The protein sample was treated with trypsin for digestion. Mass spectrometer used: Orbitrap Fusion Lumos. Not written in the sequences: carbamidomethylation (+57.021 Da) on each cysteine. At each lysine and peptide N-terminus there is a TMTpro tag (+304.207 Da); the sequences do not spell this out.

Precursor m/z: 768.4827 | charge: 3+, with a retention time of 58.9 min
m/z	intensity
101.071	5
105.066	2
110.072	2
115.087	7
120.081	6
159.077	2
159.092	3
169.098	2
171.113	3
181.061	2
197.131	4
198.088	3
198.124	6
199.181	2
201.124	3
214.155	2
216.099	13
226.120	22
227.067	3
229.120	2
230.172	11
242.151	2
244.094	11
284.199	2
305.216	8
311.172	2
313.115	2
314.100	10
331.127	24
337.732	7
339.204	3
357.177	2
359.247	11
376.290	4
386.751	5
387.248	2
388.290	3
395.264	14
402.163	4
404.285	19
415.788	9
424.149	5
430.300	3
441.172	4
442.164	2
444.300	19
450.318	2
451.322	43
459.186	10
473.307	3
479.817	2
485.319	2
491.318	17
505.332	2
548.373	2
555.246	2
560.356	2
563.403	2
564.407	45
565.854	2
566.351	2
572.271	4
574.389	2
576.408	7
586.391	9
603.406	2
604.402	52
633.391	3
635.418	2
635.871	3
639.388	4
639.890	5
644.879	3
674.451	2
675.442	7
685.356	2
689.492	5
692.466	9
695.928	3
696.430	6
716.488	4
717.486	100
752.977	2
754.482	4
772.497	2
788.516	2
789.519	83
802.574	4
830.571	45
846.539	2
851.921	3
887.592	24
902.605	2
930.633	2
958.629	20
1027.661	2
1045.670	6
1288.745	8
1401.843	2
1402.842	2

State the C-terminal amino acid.
Lysine, i.e. K.

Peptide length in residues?
Residues: 16.

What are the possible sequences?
{"VSILIGASQDLIPQLK": 0.99}

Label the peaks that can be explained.
immonium Q: 101.071
internal-AS: 159.077
internal-IG: 171.113
internal-SQ-H2O: 198.088
internal-PQ-CO: 198.124
internal-SI: 201.124
internal-QL-CO: 214.155
internal-SQ: 216.099
internal-PQ: 226.120
internal-DL: 229.120
internal-QL: 242.151
internal-QD: 244.094
internal-LIG: 284.199
cleaved tag: 305.216
internal-SQD-H2O: 313.115
internal-SQD: 331.127
internal-IPQ: 339.204
internal-QDL: 357.177
a(1): 376.290
y(4)-NH3²⁺: 386.751
y(4)²⁺: 395.264
internal-ASQD: 402.163
b(1): 404.285
y(1): 451.322
b(2)-H2O: 473.307
b(2): 491.318
y(2): 564.407
a(3): 576.408
b(3)-H2O: 586.391
b(3): 604.402
y(3)-H2O: 674.451
y(3)-NH3: 675.442
a(4): 689.492
y(3): 692.466
b(4): 717.486
y(4)-NH3: 772.497
y(4): 789.519
a(5): 802.574
b(5): 830.571
b(6): 887.592
y(5): 902.605
a(7): 930.633
b(7): 958.629
b(8)-H2O: 1027.661
b(8): 1045.670
b(10): 1288.745
b(11): 1401.843
b(11) iso1: 1402.842

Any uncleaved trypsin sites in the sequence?
The peptide contains none.